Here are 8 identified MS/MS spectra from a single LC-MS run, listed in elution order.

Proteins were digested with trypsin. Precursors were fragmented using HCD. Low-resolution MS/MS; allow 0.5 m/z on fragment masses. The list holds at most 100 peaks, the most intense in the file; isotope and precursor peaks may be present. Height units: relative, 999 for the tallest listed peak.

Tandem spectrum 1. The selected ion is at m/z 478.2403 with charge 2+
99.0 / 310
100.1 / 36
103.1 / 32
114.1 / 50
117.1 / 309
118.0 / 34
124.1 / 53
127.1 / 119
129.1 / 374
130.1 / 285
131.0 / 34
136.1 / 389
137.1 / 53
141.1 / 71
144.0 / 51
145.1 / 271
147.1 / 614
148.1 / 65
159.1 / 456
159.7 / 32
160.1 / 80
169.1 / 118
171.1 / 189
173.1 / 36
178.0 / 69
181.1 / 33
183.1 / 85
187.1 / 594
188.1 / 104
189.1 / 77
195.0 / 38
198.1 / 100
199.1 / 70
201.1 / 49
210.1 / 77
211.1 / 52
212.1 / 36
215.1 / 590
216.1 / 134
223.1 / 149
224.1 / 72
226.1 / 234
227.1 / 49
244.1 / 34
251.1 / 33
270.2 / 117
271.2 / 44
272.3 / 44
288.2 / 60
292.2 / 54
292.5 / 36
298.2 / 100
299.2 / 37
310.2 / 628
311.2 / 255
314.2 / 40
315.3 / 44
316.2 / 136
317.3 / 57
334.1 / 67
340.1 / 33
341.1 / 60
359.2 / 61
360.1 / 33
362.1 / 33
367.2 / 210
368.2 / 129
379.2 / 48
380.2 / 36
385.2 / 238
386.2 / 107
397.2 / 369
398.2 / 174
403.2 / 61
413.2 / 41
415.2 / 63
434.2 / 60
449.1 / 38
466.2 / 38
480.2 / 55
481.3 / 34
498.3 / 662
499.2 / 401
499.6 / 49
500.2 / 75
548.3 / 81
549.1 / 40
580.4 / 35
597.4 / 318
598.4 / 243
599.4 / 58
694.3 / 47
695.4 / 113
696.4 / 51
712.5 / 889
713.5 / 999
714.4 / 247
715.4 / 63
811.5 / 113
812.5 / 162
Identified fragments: 147.1 [y1], 310.2 [y2], 397.2 [y3], 498.3 [y4], 597.4 [y5], 712.5 [y6], 811.5 [y7], 145.1 [b2], 244.1 [b3], 359.2 [b4], 129.1 [y1-H2O], 292.2 [y2-H2O], 379.2 [y3-H2O], 695.4 [y6-NH3], 127.1 [b2-H2O], 226.1 [b3-H2O], 341.1 [b4-H2O], 117.1 [a2], 136.1 [Imm-Y], 696.4 [y6-NH3 iso1]
Best match: GSVDVTSYK - firm, 99%
Modified residues: none
Share of listed intensity explained: 38%

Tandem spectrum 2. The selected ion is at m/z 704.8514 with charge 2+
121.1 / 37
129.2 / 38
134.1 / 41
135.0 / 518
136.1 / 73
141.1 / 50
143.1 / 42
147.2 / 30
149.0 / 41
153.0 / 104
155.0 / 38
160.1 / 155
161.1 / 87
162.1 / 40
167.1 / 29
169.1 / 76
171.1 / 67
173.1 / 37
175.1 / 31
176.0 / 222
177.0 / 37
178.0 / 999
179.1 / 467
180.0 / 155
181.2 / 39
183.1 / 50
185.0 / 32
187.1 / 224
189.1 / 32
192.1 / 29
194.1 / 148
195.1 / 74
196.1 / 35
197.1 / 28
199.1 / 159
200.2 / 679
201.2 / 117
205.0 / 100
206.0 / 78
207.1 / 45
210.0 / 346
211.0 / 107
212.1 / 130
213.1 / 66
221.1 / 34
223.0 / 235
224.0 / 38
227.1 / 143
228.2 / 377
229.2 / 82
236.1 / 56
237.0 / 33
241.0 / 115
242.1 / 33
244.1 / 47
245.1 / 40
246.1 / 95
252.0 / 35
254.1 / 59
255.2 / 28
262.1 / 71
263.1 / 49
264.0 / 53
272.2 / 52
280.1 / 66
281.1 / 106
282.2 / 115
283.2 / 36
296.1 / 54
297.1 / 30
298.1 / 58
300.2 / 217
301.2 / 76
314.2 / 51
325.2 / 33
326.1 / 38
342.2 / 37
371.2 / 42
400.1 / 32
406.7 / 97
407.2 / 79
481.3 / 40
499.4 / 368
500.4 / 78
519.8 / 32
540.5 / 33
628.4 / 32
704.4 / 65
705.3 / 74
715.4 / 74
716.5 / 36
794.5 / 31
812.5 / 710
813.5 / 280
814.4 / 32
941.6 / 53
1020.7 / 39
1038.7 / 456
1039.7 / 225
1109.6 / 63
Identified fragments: 147.2 [y1], 244.1 [y2], 301.2 [y3], 499.4 [y5], 628.4 [y6], 715.4 [y7], 812.5 [y8], 406.7 [y8++], 941.6 [y9], 1038.7 [y10], 1109.6 [y11], 187.1 [b2], 300.2 [b3], 129.2 [y1-H2O], 227.1 [y2-NH3], 481.3 [y5-H2O], 794.5 [y8-H2O], 1020.7 [y10-H2O], 169.1 [b2-H2O], 282.2 [b3-H2O], 272.2 [a3], 500.4 [y5 iso1], 716.5 [y7 iso1], 813.5 [y8 iso1], 1039.7 [y10 iso1]
Best match: EGLAPEPSEPTGPK - firm, 99%
Modified residues: none
Share of listed intensity explained: 31%

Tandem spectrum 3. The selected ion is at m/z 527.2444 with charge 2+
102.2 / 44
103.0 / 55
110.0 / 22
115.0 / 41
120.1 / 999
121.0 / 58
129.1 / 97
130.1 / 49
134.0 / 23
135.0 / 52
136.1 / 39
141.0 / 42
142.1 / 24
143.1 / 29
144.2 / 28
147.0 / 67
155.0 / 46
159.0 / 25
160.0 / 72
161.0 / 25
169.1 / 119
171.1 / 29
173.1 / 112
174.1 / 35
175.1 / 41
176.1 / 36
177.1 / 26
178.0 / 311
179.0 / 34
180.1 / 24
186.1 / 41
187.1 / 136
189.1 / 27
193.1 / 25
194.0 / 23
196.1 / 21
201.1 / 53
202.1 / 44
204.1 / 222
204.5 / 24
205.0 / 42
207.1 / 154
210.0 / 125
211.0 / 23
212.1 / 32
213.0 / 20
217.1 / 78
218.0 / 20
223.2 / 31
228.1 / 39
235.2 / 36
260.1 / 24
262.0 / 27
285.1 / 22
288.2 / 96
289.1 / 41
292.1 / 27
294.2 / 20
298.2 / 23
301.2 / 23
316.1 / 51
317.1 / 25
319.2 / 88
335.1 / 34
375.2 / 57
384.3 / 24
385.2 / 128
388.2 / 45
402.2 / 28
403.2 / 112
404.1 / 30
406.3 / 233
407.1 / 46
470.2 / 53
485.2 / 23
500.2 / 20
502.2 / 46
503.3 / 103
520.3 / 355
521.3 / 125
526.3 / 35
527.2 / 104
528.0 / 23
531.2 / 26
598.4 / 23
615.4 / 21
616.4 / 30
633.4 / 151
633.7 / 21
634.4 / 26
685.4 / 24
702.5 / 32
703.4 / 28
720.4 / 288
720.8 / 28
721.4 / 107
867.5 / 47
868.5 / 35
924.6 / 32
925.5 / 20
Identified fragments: 204.1 [y2], 319.2 [y3], 406.3 [y4], 520.3 [y5], 633.4 [y6], 720.4 [y7], 867.5 [y8], 924.6 [y9], 187.1 [b2], 129.1 [y1-H2O], 301.2 [y3-H2O], 502.2 [y5-H2O], 503.3 [y5-NH3], 615.4 [y6-H2O], 169.1 [b2-H2O], 316.1 [b3-H2O], 403.2 [b4-H2O], 120.1 [Imm-F], 404.1 [b4-H2O iso1], 407.1 [y4 iso1], 521.3 [y5 iso1], 925.5 [y9 iso1]
Best match: EGFSLNSDGK - firm, 99%
Modified residues: none
Share of listed intensity explained: 49%

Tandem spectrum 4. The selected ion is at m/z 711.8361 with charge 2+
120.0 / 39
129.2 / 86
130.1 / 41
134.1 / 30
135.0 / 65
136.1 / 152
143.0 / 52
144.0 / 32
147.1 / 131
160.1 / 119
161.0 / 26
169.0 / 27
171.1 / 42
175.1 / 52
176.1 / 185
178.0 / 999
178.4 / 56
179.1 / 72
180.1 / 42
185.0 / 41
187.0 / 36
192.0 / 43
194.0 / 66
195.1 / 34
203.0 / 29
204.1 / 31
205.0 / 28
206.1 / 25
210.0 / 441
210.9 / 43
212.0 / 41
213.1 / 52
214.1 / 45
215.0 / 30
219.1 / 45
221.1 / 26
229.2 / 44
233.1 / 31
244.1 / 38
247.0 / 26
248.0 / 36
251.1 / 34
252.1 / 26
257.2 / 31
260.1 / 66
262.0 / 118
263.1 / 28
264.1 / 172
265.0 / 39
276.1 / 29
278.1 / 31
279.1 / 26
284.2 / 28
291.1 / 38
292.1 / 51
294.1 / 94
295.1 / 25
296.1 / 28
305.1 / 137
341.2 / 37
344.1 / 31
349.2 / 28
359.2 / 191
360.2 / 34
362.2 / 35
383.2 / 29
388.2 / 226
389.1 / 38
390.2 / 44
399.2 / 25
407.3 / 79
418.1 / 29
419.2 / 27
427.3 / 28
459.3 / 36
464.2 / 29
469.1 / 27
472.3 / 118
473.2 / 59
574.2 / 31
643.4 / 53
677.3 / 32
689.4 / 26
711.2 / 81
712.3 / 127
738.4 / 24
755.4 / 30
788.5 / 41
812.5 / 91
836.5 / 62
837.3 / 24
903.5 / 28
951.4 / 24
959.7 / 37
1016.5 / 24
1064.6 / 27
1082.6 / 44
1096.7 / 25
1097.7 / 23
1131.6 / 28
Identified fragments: 147.1 [y1], 262.0 [y2], 359.2 [y3], 472.3 [y4], 755.4 [y7], 812.5 [y8], 959.7 [y9], 1096.7 [y10], 213.1 [b2], 464.2 [b4], 836.5 [b8], 951.4 [b9], 1064.6 [b10], 129.2 [y1-H2O], 244.1 [y2-H2O], 341.2 [y3-H2O], 738.4 [y7-NH3], 185.0 [a2], 120.0 [Imm-F], 360.2 [y3 iso1], 837.3 [b8 iso1]
Best match: DPNHFGPADLPDK - good, 90%
Modified residues: none
Share of listed intensity explained: 19%

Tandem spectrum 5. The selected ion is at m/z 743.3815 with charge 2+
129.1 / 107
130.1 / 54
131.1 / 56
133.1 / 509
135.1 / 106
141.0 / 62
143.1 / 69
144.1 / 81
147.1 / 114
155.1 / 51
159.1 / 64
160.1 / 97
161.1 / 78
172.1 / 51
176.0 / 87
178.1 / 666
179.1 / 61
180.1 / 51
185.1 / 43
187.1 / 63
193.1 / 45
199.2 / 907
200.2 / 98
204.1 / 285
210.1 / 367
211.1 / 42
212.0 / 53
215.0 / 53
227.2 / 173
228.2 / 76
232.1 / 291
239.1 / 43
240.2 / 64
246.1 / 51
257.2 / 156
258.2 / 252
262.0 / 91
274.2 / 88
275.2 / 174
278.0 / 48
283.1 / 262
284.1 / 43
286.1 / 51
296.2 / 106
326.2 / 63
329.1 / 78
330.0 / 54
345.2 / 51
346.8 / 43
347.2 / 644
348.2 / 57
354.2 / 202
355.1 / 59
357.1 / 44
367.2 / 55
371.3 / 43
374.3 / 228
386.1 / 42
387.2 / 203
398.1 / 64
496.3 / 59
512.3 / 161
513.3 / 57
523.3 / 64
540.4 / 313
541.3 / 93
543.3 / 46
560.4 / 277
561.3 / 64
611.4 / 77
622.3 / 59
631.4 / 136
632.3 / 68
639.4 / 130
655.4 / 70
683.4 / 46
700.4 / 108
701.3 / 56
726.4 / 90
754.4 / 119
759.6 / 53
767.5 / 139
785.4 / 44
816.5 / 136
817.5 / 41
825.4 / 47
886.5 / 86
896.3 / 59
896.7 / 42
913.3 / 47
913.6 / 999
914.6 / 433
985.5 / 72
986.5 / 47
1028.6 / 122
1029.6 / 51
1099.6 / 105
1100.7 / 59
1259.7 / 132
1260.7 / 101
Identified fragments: 147.1 [y1], 275.2 [y2], 374.3 [y3], 560.4 [y4], 631.4 [y5], 759.6 [y6], 816.5 [y7], 913.6 [y8], 1028.6 [y9], 1099.6 [y10], 1259.7 [y11], 227.2 [b2], 387.2 [b3], 129.1 [y1-H2O], 257.2 [y2-H2O], 258.2 [y2-NH3], 357.1 [y3-NH3], 543.3 [y4-NH3], 199.2 [a2], 159.1 [Imm-W], 561.3 [y4 iso1], 632.3 [y5 iso1], 817.5 [y7 iso1], 914.6 [y8 iso1], 1029.6 [y9 iso1], 1100.7 [y10 iso1], 1260.7 [y11 iso1]
Best match: LIC[+57.0215]ADPGQAWVQK - firm, 99%
Modified residues: carbamidomethylation on C3
Share of listed intensity explained: 40%

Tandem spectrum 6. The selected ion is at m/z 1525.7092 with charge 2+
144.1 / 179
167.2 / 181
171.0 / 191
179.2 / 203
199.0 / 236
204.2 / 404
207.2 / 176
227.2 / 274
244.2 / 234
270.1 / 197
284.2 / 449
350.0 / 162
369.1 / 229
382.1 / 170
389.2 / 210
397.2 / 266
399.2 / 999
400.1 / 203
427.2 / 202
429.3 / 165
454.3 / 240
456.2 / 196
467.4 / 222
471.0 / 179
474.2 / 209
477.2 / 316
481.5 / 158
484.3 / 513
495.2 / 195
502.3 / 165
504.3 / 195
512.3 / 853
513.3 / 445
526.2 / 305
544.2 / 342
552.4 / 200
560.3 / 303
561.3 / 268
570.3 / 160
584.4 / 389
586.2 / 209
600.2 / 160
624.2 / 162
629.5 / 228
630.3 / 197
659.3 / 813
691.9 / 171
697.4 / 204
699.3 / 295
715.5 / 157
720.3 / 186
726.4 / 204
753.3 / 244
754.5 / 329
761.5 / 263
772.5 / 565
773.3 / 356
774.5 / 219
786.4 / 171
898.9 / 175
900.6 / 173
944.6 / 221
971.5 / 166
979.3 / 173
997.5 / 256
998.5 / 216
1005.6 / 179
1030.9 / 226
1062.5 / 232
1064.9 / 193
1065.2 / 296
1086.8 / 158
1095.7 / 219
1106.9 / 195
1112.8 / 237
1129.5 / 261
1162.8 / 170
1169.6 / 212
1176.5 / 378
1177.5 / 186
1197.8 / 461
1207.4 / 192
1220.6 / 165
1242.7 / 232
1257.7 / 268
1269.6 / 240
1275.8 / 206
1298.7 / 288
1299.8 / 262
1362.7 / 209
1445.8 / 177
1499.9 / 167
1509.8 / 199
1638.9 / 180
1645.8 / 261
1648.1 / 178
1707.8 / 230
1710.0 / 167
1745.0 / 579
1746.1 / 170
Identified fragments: 477.2 [y5], 624.2 [y6], 761.5 [y7], 1176.5 [y11], 1362.7 [y13], 1509.8 [y14], 1638.9 [y15], 399.2 [b4], 512.3 [b5], 659.3 [b6], 772.5 [b7], 900.6 [b8], 1129.5 [b10], 1242.7 [b11], 754.5 [b7-H2O], 997.5 [b9-H2O], 484.3 [a5], 400.1 [b4 iso1], 773.3 [b7 iso1], 1177.5 [y11 iso1]
Best match: DPEGLFLQDNIVAEFSVDENGHM[+15.9949]SATAK - firm, 99%
Modified residues: oxidation on M23
Share of listed intensity explained: 29%

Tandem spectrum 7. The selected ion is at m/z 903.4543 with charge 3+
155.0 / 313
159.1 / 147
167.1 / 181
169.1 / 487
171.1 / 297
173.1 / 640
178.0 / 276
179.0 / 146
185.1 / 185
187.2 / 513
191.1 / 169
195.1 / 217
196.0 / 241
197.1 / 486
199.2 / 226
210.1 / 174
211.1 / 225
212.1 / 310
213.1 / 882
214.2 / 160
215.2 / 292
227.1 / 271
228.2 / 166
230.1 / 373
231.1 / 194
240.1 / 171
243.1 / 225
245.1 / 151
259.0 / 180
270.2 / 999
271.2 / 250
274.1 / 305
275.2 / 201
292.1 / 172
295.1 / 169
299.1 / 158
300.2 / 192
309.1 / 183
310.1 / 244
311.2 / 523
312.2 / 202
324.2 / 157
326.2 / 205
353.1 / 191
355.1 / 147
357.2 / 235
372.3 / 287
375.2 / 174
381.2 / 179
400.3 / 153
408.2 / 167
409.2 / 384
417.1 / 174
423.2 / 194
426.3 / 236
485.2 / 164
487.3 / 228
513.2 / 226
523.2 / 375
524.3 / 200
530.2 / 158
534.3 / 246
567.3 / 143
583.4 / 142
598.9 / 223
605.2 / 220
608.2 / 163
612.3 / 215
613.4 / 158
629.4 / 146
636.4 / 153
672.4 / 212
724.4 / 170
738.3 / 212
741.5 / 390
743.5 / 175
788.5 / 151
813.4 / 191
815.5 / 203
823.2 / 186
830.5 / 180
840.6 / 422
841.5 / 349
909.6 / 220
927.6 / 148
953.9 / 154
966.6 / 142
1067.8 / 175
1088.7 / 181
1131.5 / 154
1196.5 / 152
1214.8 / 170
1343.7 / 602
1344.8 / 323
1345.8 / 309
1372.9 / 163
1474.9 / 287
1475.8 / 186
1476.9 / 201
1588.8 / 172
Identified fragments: 230.1 [y2], 426.3 [y4], 213.1 [b2], 513.2 [b4], 612.3 [b5], 741.5 [b6], 840.6 [b7], 927.6 [b8], 1214.8 [b11], 1343.7 [b12], 672.4 [b12++], 1474.9 [b13], 212.1 [y2-H2O], 311.2 [y3-H2O], 408.2 [y4-H2O], 909.6 [b8-H2O], 966.6 [b9-H2O], 185.1 [a2], 1344.8 [b12 iso1], 1475.8 [b13 iso1]
Best match: IVYHVEVSGTEEMLLEQLPDPVNP - good, 90%
Modified residues: none
Share of listed intensity explained: 25%

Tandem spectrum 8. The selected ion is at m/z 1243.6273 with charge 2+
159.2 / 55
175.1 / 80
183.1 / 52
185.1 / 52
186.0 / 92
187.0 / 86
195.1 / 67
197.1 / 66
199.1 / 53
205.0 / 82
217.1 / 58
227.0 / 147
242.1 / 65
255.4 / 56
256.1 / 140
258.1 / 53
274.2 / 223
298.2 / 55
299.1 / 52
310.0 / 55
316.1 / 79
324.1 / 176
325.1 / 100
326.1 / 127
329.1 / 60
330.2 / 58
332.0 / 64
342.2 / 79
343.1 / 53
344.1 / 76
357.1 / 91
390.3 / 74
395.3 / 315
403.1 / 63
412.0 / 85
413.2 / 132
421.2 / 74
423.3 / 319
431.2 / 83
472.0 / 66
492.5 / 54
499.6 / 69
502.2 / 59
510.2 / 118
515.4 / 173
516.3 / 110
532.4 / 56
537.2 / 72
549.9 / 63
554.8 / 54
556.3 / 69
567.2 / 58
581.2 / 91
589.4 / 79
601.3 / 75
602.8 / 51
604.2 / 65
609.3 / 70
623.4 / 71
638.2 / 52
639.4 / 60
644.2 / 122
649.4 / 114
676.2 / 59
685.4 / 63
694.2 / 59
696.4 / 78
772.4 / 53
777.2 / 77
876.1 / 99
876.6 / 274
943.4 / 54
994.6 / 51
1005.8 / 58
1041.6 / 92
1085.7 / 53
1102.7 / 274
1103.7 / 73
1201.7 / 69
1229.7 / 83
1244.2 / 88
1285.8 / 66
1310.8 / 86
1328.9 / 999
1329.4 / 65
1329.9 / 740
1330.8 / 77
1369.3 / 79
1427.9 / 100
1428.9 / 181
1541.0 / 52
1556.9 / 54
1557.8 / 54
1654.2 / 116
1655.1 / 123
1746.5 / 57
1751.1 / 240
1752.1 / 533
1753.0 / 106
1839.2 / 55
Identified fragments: 515.4 [y4], 1005.8 [y8], 1102.7 [y9], 1328.9 [y11], 1427.9 [y12], 1556.9 [y13], 1654.2 [y14], 1751.1 [y15], 876.1 [y15++], 159.2 [b2], 274.2 [b3], 502.2 [b5], 649.4 [b6], 1085.7 [y9-NH3], 1310.8 [y11-H2O], 256.1 [b3-H2O], 1041.6 [b10-H2O], 1103.7 [y9 iso1], 1557.8 [y13 iso1], 1655.1 [y14 iso1]
Best match: ASDLDFSPPEVPEPTFLENLLR - firm, 99%
Modified residues: none
Share of listed intensity explained: 29%